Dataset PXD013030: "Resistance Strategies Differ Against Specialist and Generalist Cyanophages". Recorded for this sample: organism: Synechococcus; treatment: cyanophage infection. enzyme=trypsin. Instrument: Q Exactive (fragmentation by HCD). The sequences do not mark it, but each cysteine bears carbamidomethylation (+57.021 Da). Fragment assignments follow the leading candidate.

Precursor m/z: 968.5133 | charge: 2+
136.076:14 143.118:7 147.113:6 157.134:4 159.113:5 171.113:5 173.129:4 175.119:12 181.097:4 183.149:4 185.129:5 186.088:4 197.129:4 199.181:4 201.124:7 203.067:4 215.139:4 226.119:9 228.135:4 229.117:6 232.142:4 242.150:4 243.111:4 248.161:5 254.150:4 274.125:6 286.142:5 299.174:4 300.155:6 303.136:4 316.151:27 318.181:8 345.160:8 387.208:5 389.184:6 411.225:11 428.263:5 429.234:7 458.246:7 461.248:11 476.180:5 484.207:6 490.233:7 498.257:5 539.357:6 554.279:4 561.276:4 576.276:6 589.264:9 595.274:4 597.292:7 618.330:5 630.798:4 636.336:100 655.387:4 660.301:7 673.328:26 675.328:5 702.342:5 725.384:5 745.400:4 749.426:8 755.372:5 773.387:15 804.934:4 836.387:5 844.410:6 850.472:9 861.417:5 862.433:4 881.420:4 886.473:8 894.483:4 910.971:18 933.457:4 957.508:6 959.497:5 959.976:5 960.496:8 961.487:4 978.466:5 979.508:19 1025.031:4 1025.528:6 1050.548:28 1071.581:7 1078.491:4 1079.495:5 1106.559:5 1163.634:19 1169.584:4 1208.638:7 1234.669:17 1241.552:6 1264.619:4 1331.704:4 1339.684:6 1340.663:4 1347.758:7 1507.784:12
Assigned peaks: imm. Y (136.076), y1 (147.113), int. LA-CO (157.134), int. LA (185.129), int. TI-H2O (197.129), int. DL-CO (201.124), b2 (203.067), int. TI (215.139), int. PQ (226.119), int. DL (229.117), y2 (248.161), b3 (316.151), int. CLA (345.160), int. LIC (387.208), int. PQY (389.184), y3 (411.225), b4 (429.234), int. ICLA (458.246), int. PQYT (490.233), b5 (589.264), y5-H2O (618.330), y5 (636.336), y6 (749.426), b7-H2O (755.372), b7 (773.387), y7 (850.472), b8 (886.473), b9 (957.508), p-H2O^2+ (959.497), y8 (979.508), y9 (1050.548), y10 (1163.634), b11-H2O (1169.584), y11 (1234.669), y12 (1347.758), y13 (1507.784)
Likeliest peptide: SDLICLALAETIPQYTK
ID confidence: 99%
Other possibilities: none
Monoisotopic mass: 1935.0023 Da
Precursor mass error: +5.0 ppm
Explained intensity: 54%
Cleavages seen: 14 of 16
Order not fixed by the main ion series: S1-D2, P13-Q14